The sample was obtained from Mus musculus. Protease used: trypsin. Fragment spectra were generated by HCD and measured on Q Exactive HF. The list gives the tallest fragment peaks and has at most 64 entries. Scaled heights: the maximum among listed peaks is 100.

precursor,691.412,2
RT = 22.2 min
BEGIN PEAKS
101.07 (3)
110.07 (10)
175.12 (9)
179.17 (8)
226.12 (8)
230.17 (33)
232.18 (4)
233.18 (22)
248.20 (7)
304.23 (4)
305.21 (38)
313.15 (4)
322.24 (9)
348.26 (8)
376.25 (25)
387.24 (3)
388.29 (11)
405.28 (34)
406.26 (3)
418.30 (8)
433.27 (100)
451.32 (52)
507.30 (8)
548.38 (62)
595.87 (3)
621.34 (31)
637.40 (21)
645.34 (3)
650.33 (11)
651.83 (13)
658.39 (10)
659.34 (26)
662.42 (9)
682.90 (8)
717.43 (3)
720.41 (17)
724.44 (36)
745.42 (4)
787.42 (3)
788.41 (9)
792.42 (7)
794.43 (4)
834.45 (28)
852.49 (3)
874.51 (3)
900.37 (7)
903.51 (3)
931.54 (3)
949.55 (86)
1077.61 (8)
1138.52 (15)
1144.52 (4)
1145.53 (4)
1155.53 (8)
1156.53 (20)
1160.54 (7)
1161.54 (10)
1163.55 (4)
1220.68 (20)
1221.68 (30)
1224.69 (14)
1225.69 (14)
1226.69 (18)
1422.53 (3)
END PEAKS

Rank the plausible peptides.
[TMTpro]-AMNVNPK[TMTpro] [0.99]

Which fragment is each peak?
[(305.21, "tag ion"), (348.26, "a1"), (376.25, "b1"), (451.32, "y1"), (507.30, "b2"), (548.38, "y2"), (621.34, "b3"), (662.42, "y3"), (682.90, "precursor-NH3(2+)"), (720.41, "b4"), (834.45, "b5")]

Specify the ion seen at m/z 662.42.
The signal at m/z 662.42 corresponds to y3, namely the last 3 residues (NPK), charge 1+.

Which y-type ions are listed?
y1, y2 and y3.

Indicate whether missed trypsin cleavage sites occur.
It has none.